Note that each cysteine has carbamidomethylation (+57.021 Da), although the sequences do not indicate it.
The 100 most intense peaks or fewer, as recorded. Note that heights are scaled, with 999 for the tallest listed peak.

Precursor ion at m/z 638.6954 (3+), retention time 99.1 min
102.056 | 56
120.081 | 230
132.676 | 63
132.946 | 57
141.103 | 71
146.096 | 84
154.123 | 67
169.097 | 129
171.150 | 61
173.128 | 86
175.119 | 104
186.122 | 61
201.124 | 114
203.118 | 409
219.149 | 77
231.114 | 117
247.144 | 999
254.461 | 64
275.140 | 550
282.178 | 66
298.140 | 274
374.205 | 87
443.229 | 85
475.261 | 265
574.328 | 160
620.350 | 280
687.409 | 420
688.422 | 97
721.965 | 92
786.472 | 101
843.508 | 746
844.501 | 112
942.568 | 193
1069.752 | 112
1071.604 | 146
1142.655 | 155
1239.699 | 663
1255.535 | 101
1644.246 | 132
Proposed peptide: [Delta:H(2)C(2)]-TFVSITPAEVGVLVGKDR (0.80)
Neutral mass: 1913.064 Da
Labelled peaks:
a2 247.144
y8 843.508
y12 1239.699
b2 275.140
y6 687.409
y12^2 620.350
internal PAE 298.140
y4 475.261
imm(F) 120.081
y9 942.568
b5 574.328
y11 1142.655
y10 1071.604
internal PA 169.097
internal SI 201.124
y1 175.119
y7 786.472
b3 374.205
internal SI-CO 173.128
b4-H2O 443.229
internal PA-CO 141.103
internal GK 186.122
imm(E) 102.056

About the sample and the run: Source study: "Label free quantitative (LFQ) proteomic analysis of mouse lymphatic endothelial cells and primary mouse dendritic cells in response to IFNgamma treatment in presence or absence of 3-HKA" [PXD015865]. In terms of species, the sample is from Mus musculus. Cell lysates separated by 1D SDS-PAGE, 8 gel bands per lane, in-gel reduction, alkylation and trypsin/Lys-C/GluC digestion, C18 desalting; nanoLC 120 min gradient, Q Exactive HF, DDA, positive mode. Sample conditions: extract: total cell lysate, 1D gel bands. Protein cleavage by trypsin.